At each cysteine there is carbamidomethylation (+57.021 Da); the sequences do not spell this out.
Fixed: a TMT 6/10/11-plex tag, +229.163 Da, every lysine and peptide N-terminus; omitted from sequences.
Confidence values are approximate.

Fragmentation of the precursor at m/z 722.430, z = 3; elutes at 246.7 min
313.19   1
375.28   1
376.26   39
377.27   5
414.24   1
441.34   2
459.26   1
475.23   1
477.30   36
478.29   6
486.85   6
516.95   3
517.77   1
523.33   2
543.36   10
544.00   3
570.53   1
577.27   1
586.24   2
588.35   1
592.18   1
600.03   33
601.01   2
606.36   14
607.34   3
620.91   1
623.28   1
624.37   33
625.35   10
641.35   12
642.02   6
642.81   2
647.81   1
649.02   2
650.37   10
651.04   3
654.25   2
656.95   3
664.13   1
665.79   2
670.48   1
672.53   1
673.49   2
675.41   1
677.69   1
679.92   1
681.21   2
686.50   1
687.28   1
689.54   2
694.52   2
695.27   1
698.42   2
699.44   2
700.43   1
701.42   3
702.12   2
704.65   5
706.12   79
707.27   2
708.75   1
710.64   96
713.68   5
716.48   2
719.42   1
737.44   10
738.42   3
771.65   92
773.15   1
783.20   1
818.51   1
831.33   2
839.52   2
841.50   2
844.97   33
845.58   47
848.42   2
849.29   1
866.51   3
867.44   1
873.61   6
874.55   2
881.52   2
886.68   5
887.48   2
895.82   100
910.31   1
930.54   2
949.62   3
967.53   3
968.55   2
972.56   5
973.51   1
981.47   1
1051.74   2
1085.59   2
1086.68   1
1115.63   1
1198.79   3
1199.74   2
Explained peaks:
376.26 y1
477.30 y2
624.37 y3
737.44 y4
866.51 y5
967.53 y6
873.61 b7
972.56 b8
486.85 b8 2+
1085.59 b9
543.36 b9 2+
1198.79 b10
600.03 b10 2+
650.37 b11 2+
771.65 b13 2+
844.97 b14 2+
895.82 b15 2+
606.36 y3-H2O
848.42 y5-H2O
949.62 y6-H2O
699.44 b5-H2O
641.35 b11-H2O 2+
706.12 b12-H2O 2+
886.68 b15-H2O 2+
377.27 y1 M+1
478.29 y2 M+1
625.35 y3 M+1
700.43 b5-H2O M+1
738.42 y4 M+1
849.29 y5-H2O M+1
867.44 y5 M+1
874.55 b7 M+1
968.55 y6 M+1
973.51 b8 M+1
1086.68 b9 M+1
1199.74 b10 M+1
Best candidate: AISESGVVLITELFTK [99%]
PTMs: only the fixed ones | Calculated mass: 2164.2761 Da

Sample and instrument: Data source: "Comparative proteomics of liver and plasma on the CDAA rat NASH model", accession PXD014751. Organism of origin: Rattus norvegicus. Experimental condition: strain: Han Wistar (RjHan:WI); time: 12 weeks on diet; diet: CDAA and CSAA animals mixed in one TMT plex. Proteolysis was carried out with trypsin. The instrument in this experiment was Orbitrap Fusion Lumos; ions were fragmented by CID. The fragment scans are low resolution (about ±0.5 m/z).